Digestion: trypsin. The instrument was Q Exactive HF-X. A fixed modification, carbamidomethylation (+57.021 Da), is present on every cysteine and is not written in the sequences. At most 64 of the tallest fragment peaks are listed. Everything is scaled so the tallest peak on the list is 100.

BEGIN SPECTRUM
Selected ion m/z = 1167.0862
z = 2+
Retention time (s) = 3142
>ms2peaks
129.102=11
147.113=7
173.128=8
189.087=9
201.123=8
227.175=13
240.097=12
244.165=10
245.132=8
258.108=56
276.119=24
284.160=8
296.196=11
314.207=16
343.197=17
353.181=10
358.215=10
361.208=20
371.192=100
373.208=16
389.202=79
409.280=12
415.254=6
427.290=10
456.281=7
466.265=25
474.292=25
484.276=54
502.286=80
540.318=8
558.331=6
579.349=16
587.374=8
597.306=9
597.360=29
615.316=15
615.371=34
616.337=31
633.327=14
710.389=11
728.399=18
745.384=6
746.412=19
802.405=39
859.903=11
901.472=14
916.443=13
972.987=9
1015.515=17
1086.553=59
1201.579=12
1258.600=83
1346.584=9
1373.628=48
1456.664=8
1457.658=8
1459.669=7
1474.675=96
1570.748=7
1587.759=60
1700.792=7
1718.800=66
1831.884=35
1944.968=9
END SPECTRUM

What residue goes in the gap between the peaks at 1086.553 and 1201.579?
That is a gap of 115.026, so it matches aspartate (D) (residue mass 115.027).

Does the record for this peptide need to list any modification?
No, nothing to report.

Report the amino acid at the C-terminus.
K (lysine).

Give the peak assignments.
y1 at 147.11, y3 at 373.21, y5 at 616.34, y6 at 745.38, y7 at 802.41, y8 at 901.47, y9 at 1015.52, y10 at 1086.55, y11 at 1201.58, y12 at 1258.60, y13 at 1373.63, y14 at 1474.68, y15 at 1587.76, y16 at 1718.80, y16++ at 859.90, y17 at 1831.88, y17++ at 916.44, y18 at 1944.97, y18++ at 972.99, b2 at 189.09, b3 at 276.12, b4 at 389.20, b5 at 502.29, b6 at 615.37, b7 at 746.41, y1-H2O at 129.10, y14-H2O at 1456.66, y14-NH3 at 1457.66, b3-H2O at 258.11, b4-H2O at 371.19, b5-H2O at 484.28, b6-H2O at 597.36, b7-H2O at 728.40, b17-NH3 at 1700.79, a4 at 361.21, a5 at 474.29, a6 at 587.37, SI-CO internal at 173.13, SI internal at 201.12, II internal at 227.18, IM internal at 245.13, SII-H2O internal at 296.20, SII internal at 314.21, IIM internal at 358.22, TSII internal at 415.25, SIII internal at 427.29

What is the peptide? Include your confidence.
STSIIIMLTDGDANVGESRPEK
Estimated confidence: 99%

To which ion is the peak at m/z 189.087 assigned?
Peak at m/z 189.087, assigned b2: the first 2 residues (ST), charge 1+.